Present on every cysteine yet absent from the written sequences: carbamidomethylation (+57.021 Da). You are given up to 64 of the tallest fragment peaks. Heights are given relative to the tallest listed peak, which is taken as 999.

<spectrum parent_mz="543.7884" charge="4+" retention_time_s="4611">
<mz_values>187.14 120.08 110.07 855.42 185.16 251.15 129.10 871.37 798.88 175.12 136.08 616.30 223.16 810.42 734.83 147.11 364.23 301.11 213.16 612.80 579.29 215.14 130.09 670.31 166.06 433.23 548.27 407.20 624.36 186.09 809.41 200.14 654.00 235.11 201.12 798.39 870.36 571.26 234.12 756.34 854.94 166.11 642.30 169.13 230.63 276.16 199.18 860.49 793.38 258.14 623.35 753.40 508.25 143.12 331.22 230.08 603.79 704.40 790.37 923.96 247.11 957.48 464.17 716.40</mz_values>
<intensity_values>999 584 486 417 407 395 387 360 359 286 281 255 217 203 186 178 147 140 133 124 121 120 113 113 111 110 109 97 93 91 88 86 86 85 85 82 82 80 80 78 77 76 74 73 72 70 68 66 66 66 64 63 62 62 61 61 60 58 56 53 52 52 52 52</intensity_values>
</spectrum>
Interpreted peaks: 110.07 = imm(H); 136.08 = imm(Y); 166.11 = y2++; 175.12 = y1; 185.16 = a2; 213.16 = b2; 230.63 = y3++; 331.22 = y2; 364.23 = internal ILH; 433.23 = y6++; 548.27 = y8++; 603.79 = y9-H2O++; 612.80 = y9++; 616.30 = y14+++; 654.00 = y15+++; 670.31 = y10++; 734.83 = y11++; 790.37 = y12-NH3++; 798.88 = y12++; 855.42 = y13++; 923.96 = y14++
Best match: VILHLKEDQ(+0.98)TEYLEERR, high, 99%
Mods: deamidation on Q9; Molecular formula: C95H154N26O32; Monoisotopic mass: 2171.1222 Da; Precursor mass error: +1.0 ppm; Intensity explained: 39%; Observed mass: 2171.124 Da; Residues the ladder does not order: V1-I2, T10-E11, Y12-E14

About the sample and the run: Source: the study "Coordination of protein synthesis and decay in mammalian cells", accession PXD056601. The sample was sourced from Mus musculus. FASP digestion (TCEP reduction, iodoacetamide alkylation, trypsin/LysC), C18 StageTip desalting; nanoLC on 50 cm C18 column, 150 min gradient, Orbitrap Exploris 480, data-dependent HCD acquisition, label-free quantification. enzyme=trypsin. Spectra were recorded on Orbitrap Exploris 480 using HCD fragmentation.